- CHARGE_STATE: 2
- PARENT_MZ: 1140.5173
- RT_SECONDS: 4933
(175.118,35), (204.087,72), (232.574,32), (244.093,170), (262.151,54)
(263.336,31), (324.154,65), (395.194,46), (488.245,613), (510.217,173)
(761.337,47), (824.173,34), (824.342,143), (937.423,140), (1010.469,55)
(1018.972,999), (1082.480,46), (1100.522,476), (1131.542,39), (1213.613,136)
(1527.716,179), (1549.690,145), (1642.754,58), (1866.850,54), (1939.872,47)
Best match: DQPPEADGQELPLEASDPESR
Estimated probability: 99%
PTMs: none; Chemical formula: C94H146N26O40; Theoretical neutral mass: 2279.0190 Da; Error: +0.5 ppm; Bonds covered: 10 of 20; Species: Mus musculus; Neutral mass: 2279.020 Da
Fragment annotation: y1+ at 175.118; y2+ at 262.151; y4+ at 488.245; y7+ at 761.337; y10+ at 1100.522; y11+ at 1213.613; y14+ at 1527.716; y15+ at 1642.754; y18+ at 1939.872; y19++ at 1018.972; b2+ at 244.093; y19-NH3++ at 1010.469; internal PPE at 324.154; internal PPEA at 395.194; internal PPEAD at 510.217

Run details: The sample was obtained from Mus musculus. The sample: material: whole brain; genotype: microglia-specific Grb2 knockout (Cx3cr1-Cre Grb2 fl/fl); health: hydrocephalus. The proteins were cleaved with trypsin. The instrument was Q Exactive Plus, and the fragmentation method was HCD.